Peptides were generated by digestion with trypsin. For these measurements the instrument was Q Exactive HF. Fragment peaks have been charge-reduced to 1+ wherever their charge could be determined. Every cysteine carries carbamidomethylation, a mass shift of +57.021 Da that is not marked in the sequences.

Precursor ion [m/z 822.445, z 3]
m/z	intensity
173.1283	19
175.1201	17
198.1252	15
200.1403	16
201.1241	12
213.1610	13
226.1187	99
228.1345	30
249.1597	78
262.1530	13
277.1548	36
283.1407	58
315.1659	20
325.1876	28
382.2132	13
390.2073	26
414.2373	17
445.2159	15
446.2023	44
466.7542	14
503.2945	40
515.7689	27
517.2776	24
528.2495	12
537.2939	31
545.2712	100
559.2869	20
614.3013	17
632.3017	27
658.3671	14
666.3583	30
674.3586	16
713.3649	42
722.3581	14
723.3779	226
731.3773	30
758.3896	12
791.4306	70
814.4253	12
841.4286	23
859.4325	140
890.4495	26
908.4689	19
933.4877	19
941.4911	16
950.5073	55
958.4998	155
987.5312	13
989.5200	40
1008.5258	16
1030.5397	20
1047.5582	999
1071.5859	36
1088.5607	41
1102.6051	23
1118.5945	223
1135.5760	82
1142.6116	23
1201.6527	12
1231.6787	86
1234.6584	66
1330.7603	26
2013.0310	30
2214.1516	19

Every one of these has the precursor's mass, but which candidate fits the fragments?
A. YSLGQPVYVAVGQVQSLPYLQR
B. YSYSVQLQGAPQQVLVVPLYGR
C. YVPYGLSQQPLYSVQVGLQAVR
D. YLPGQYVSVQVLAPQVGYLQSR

D: YLPGQYVSVQVLAPQVGYLQSR.

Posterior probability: 99%
Interpreted peaks: y1+ +R at 175.1201; y2+ +S at 262.1530; y3+ +Q at 390.2073; y4+ +L at 503.2945; y5+ +Y at 666.3583; y6+ +G at 723.3779; y8+ +QV at 950.5073; y9+ +P at 1047.5582; y10+ +A at 1118.5945; y11+ +L at 1231.6787; y12+ +V at 1330.7603; b2+ +YL at 277.1548; b5+ +PGQ at 559.2869; b6+ +Y at 722.3581; b8+ +VS at 908.4689; b10+ +VQ at 1135.5760; b11+ +V at 1234.6584; y8-NH3+ at 933.4877; y8-H2O++ at 466.7542; y9-NH3+ at 1030.5397; y9-NH3++ at 515.7689; y21-H2O++ at 1142.6116; b8-H2O+ at 890.4495; b9-H2O+ at 989.5200; a2+ at 249.1597; internal PQ-CO at 198.1252; internal VQ-CO at 200.1403; internal VL at 213.1610; internal PQ at 226.1187; internal VQ at 228.1345; internal PGQ at 283.1407; internal SVQ at 315.1659; internal PQV at 325.1876; internal VSVQ at 414.2373; internal PGQY at 446.2023; internal PGQYV at 545.2712; internal PGQYVS at 632.3017